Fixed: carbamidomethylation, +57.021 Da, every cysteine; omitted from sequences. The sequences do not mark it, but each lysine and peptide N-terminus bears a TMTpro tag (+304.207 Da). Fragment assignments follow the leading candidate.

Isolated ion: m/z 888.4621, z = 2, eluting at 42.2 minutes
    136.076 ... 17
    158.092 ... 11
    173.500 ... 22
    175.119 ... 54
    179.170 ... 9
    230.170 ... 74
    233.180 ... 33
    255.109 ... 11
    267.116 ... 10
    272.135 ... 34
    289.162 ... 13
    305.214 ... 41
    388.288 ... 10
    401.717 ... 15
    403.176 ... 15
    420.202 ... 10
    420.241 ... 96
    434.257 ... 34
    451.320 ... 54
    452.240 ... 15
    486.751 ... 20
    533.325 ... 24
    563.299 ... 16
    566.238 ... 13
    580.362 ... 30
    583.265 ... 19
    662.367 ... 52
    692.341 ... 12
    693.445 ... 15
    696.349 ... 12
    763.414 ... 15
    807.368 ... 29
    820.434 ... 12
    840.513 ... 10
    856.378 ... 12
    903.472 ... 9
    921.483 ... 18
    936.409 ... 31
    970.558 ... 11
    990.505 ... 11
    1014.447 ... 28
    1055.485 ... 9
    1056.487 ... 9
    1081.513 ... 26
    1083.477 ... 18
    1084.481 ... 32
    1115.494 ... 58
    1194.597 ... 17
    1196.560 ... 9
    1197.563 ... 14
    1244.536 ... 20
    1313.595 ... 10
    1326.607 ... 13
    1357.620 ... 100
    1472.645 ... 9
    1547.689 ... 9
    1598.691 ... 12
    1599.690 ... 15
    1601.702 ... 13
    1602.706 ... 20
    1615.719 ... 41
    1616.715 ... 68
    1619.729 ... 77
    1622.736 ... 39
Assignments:
ion	m/z
y1	451.32
y2	580.36
y3	693.45
y4	840.51
b1	434.26
b2	563.30
b3	692.34
b4	807.37
b5	936.41
b6	1083.48
b7	1196.56
a6	1055.49
intact tag	305.21
a6 iso1	1056.49
Likeliest peptide: EEEDEFIEK - almost certain, 99%
Modifications: only the fixed ones | Formula: C66[13C]14H124N12[15N]4O28 | Calculated monoisotopic mass: 1774.9122 Da | Precursor error: -1.4 ppm | Cleavages seen: 8 of 8 | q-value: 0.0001 | Source protein: Fasciculation and elongation protein zeta-1 (Fez1, P97577) | Residues: 142-150 | Measured neutral mass: 1774.910 Da

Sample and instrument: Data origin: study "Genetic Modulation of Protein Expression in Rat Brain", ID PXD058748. Derived from Rattus norvegicus. The sample: material: whole brain. Digestion enzyme: trypsin. Peptides were fragmented with HCD and the spectra were recorded on Orbitrap Fusion.